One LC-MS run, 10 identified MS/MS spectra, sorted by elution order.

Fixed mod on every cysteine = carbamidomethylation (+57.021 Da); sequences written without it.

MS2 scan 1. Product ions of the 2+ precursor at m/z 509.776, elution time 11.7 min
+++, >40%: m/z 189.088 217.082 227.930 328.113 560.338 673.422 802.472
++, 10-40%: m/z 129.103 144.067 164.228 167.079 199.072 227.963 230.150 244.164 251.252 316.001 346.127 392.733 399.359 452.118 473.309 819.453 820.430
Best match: DTEISTKPK
Confidence in the match: very strong
Modifications: none
Source protein: Reticulon (Rtn1, A0AAX6NV47)
Ion assignments: 560.34: y5 | 673.42: y6 | 328.11: b3-H2O | 189.09: a2 | 802.47: y7 | 217.08: b2 | 392.73: y7-H2O²⁺ | 199.07: b2-H2O | 129.10: y1-H2O | 244.16: y2 | 346.13: b3 | 473.31: y4 | 230.15: internal TK

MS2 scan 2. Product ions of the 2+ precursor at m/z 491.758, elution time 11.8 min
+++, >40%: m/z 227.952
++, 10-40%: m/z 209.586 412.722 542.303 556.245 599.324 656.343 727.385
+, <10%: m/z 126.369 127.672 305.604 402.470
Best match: TGPAGGPGAAAR
Confidence in the match: strong
Modifications: none
Source protein: Protein shisa-7 isoform X1 (Shisa7, A0AAX6Q4U3)
Ion assignments: 656.34: y8 | 727.39: y9 | 412.72: y10²⁺ | 542.30: y6 | 599.32: y7

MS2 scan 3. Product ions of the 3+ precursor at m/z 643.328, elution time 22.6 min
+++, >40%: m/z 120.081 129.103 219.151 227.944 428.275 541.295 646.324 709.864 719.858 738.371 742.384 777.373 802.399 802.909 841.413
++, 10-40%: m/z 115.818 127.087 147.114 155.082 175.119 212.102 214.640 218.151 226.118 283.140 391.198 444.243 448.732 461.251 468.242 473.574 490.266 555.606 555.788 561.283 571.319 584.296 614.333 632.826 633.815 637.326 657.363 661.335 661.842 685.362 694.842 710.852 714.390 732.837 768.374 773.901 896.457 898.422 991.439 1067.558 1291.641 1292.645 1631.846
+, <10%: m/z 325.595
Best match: FVKDFPGSESRHPPEAK
Confidence in the match: very strong
Modifications: none
Source protein: Septin-4 isoform X1 (Sept4, A0AAX6S304)
Ion assignments: 841.41: y15²⁺ | 129.10: y1-H2O | 646.32: y12²⁺ | 219.15: a2 | 719.86: y13²⁺ | 777.37: y14²⁺ | 120.08: Imm-F | 541.30: y5 | 561.28: y15³⁺ | 661.34: y6-NH3 | 461.25: y8²⁺ | 637.33: b5 | 1292.65: y12 13C | 710.85: y13-H2O²⁺ | 391.20: internal KDF | 1291.64: y12 | 490.27: b4 | 444.24: y4 | 218.15: y2 | 768.37: y14-H2O²⁺ | 147.11: y1

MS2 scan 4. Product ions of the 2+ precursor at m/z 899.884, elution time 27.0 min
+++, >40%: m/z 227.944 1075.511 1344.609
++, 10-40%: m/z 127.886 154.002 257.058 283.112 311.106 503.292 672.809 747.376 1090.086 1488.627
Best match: M[Oxidation]YGSPGDGGVDEDQLSR
Confidence in the match: strong
Modifications: oxidation on M1
Ion assignments: 1344.61: y13 | 1075.51: y10 | 672.81: y13²⁺ | 283.11: a2 | 311.11: b2 | 503.29: y4 | 1488.63: y15 | 747.38: y6

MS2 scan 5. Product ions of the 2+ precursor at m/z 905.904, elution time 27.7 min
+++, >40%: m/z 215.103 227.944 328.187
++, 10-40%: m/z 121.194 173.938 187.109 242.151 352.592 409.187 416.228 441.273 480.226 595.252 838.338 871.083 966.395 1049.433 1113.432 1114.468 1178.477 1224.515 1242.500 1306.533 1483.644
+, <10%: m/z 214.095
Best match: DVILQEM[Oxidation]QENDASM[Oxidation]R
Confidence in the match: very strong
Modifications: oxidation on M7 and oxidation on M14
Source protein: Cytochrome b-c1 complex subunit 1, mitochondrial (LOC101719627, G5AVL7)
Ion assignments: 328.19: b3 | 215.10: b2 | 1178.48: y10-CH4SO | 1306.53: y11-CH4SO | 966.40: y8 | 838.34: y7 | 480.23: y4 | 187.11: a2 | 1049.43: y9-CH4SO | 409.19: y3 | 595.25: y5 | 1113.43: y9 | 242.15: internal LQ | 441.27: b4 | 416.23: y4-CH4SO

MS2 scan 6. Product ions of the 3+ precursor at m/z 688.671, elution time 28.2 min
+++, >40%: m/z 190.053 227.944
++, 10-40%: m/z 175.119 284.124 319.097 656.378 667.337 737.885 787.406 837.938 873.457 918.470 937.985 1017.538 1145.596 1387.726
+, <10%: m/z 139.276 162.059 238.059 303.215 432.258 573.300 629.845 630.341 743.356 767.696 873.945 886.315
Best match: [Acetyl]-M[Oxidation]EATVSEIQVENKDEKR
Confidence in the match: very strong
Modifications: acetylation on the N-terminus and oxidation on M1
Source protein: A-kinase anchor protein 5 (Akap5, G5BD01)
Ion assignments: 190.05: b1 | 737.89: y12²⁺ | 937.99: y16²⁺ | 837.94: y14²⁺ | 1017.54: y8 | 787.41: y13²⁺ | 1145.60: y9 | 918.47: y7 | 873.46: y15²⁺ | 319.10: b2 | 175.12: y1 | 667.34: precursor-CH4SO³⁺ | 1387.73: y11 | 162.06: a1 | 432.26: y3 | 630.34: y10²⁺ 13C | 303.22: y2 | 573.30: y9²⁺ | 629.85: y10²⁺

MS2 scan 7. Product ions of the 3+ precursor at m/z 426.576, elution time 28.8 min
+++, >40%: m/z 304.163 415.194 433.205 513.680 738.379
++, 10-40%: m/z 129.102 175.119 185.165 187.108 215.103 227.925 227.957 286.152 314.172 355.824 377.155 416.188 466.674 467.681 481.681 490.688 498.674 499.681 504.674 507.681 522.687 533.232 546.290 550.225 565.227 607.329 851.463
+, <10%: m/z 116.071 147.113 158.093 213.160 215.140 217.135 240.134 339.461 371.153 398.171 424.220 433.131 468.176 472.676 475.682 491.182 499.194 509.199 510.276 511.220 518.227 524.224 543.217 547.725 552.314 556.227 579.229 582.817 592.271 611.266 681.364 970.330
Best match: IVDVIGEKNYK
Confidence in the match: strong
Modifications: none
Ion assignments: 738.38: y6 | 851.46: y7 | 185.17: a2 | 129.10: y1-H2O | 424.22: y3 | 582.82: y10²⁺ | 552.31: y4 | 681.36: y5 | 213.16: b2 | 147.11: y1

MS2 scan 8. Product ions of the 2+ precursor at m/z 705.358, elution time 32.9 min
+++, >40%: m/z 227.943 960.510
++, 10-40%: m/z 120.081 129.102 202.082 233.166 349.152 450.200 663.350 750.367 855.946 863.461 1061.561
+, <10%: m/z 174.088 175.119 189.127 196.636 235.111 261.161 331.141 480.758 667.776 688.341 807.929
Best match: NSFTPLSSSNTVR
Confidence in the match: very strong
Modifications: none
Ion assignments: 960.51: y9 | 120.08: Imm-F | 750.37: y7 | 1061.56: y10 | 349.15: b3 | 202.08: b2 | 450.20: b4 | 663.35: y6 | 863.46: y8 | 331.14: b3-H2O | 480.76: y9²⁺ | 175.12: y1 | 174.09: a2

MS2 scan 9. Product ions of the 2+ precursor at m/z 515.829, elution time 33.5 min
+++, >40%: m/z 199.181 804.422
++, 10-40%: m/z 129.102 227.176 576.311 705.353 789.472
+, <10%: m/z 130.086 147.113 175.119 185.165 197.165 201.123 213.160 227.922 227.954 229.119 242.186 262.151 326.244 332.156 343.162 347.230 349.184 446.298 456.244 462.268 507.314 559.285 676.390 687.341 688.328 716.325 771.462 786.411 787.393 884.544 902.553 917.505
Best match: KLLTEVSLK
Confidence in the match: strong
Modifications: none
Source protein: Phenylalanine--tRNA ligase alpha subunit (Farsa, A0AAX6QFI4)
Ion assignments: 789.47: y7 | 129.10: y1-H2O | 902.55: y8 | 676.39: y6 | 147.11: y1 | 347.23: y3 | 507.31: precursor-NH3²⁺ | 446.30: y4 | 130.09: y1-NH3 | 771.46: b7 | 884.54: b8 | 242.19: b2
Likely also present: LIVENLSSR (2+, m/z 515.80): 175.12: y1 | 227.18: b2 | 262.15: y2 | 326.24: b3 | 349.18: y3 | 462.27: y4 | 576.31: y5 | 705.35: y6 | 804.42: y7 | 917.51: y8

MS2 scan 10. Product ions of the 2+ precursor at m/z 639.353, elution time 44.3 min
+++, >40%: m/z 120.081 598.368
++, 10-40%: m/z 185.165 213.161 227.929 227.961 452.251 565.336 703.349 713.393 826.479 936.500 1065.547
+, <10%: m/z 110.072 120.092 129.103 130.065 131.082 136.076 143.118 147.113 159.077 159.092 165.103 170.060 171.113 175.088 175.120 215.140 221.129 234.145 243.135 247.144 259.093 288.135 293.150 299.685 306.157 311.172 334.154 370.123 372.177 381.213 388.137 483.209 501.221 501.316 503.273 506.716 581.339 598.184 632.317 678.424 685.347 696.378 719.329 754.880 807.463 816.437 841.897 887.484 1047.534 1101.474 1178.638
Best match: VLEEEIIAFSK
Confidence in the match: very strong
Modifications: none
Ion assignments: 120.08: Imm-F | 185.17: a2 | 1065.55: y9 | 452.25: y4 | 213.16: b2 | 936.50: y8 | 565.34: y5 | 381.21: y3 | 234.15: y2 | 807.46: y7 | 501.22: internal LEEE | 678.42: y6 | 388.14: internal EEE | 129.10: y1-H2O | 1178.64: y10 | 1047.53: y9-H2O | 372.18: internal LEE | 370.12: internal EEE-H2O | 147.11: y1

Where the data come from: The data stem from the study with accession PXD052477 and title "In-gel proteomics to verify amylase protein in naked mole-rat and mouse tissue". Species listed for the study: Mus musculus and Heterocephalus glaber. The sample: extract: in-gel tryptic digest. Digestion enzyme: trypsin. Instrument: Orbitrap Exploris 480; fragmentation: HCD.